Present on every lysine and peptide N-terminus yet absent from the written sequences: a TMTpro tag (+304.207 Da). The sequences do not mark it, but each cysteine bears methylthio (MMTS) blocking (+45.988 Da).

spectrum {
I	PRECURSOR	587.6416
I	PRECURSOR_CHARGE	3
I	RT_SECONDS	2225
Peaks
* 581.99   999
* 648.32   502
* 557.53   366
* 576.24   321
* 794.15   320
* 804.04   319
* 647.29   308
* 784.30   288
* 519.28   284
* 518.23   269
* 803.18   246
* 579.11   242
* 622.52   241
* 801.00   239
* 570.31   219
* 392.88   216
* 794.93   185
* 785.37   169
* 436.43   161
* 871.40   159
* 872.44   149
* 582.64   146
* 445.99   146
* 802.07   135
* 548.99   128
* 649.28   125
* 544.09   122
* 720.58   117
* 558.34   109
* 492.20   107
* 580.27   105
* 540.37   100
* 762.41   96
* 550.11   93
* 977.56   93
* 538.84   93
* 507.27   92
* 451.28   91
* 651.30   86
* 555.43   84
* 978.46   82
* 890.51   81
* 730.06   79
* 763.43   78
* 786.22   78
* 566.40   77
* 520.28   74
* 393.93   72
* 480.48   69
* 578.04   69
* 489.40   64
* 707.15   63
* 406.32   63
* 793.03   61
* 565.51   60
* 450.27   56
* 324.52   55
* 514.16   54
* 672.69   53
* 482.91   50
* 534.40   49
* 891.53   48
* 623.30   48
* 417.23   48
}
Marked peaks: 417.23 y3 +LER; 518.23 y4 +T; 647.29 y5 +E; 784.30 y6 +H; 392.88 y6++; 871.40 y7 +S; 436.43 y7++; 406.32 b1 +T; 519.28 b2 +L; 648.32 b3 +E; 762.41 b4 +N; 890.51 b5 +Q; 977.56 b6 +S; 489.40 b6++; 622.52 b8++ +HE; 672.69 b9++ +T; 794.15 b11++ +LE; 557.53 y9++ or b7++; 520.28 b2 M+1; 649.28 b3 M+1; 785.37 y6 M+1; 891.53 b5 M+1
Top hit: TLENQSHETLER
Reliability: confident, 99%
Precursor error: +0.2 ppm
Intensity explained: 41%
Bond coverage: 10 of 11
Protein: Nestin (NES, P48681)

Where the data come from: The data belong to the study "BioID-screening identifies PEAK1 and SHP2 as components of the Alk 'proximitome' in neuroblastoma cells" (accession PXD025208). The biological material was derived from Homo sapiens. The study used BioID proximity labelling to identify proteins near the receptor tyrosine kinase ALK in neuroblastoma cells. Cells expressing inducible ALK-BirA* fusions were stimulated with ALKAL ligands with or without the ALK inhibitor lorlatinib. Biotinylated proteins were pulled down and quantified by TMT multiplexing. Conditions of this sample: strain: neuroblastoma cell line expressing inducible ALK-BirA*; material: cells; extract: streptavidin pull-down of biotinylated proteins. Proteins were digested with trypsin. MS instrument: Orbitrap Fusion Lumos | fragmentation: CID. MS2 resolution: low (0.5 m/z tolerance).